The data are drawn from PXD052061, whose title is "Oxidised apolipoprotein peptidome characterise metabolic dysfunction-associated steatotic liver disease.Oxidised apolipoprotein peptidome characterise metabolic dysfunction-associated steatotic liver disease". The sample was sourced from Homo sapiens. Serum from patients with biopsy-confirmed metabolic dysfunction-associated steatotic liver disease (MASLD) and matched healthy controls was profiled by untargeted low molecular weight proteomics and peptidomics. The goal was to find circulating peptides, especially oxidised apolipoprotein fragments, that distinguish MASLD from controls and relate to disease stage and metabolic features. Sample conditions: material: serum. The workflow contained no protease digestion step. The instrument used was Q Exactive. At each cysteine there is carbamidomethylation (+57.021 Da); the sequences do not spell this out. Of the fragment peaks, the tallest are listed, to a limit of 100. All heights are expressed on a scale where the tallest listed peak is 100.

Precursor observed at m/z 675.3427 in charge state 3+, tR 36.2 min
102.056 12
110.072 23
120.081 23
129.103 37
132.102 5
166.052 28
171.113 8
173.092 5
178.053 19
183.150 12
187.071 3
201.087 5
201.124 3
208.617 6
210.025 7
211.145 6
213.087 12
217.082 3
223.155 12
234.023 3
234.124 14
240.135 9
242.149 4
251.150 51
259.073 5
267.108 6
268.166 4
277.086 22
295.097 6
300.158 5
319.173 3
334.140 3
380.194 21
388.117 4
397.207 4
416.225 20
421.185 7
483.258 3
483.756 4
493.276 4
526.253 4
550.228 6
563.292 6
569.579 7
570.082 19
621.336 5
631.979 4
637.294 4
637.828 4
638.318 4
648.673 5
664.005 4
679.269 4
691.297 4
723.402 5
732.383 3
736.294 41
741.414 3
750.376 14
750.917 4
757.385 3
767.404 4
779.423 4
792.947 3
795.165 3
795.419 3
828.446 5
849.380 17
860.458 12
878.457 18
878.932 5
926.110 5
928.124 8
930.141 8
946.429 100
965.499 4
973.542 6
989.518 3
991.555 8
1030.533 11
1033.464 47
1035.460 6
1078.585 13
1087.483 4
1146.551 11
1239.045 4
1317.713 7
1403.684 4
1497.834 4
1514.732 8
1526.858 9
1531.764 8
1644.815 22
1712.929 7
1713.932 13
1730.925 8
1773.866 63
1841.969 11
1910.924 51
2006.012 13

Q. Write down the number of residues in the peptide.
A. It has 17 residues.

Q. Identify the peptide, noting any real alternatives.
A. LHELQEKLSPLGEEMRD [secure, 99%]

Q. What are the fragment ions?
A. 102.056 (imm. E); 110.072 (imm. H); 171.113 (internal-LG); 183.150 (internal-PL-CO); 187.071 (internal-GE); 201.124 (internal-LS); 211.145 (internal-PL); 223.155 (a2); 242.149 (internal-LQ); 251.150 (b2); 267.108 (y4-NH3(2+)); 268.166 (internal-PLG); 300.158 (internal-LGE); 380.194 (b3); 397.207 (internal-PLGE); 421.185 (y3); 493.276 (b4); 526.253 (internal-PLGEE); 550.228 (y4); 621.336 (b5); 637.828 (y11(2+)); 679.269 (y5); 736.294 (y6); 750.376 (b6); 849.380 (y7); 860.458 (b7-H2O); 878.932 (y15-NH3(2+)); 946.429 (y8); 973.542 (b8-H2O); 991.555 (b8); 1033.464 (y9); 1078.585 (b9); 1146.551 (y10); 1403.684 (y12); 1514.732 (y13-NH3); 1644.815 (y14); 1773.866 (y15); 1910.924 (y16)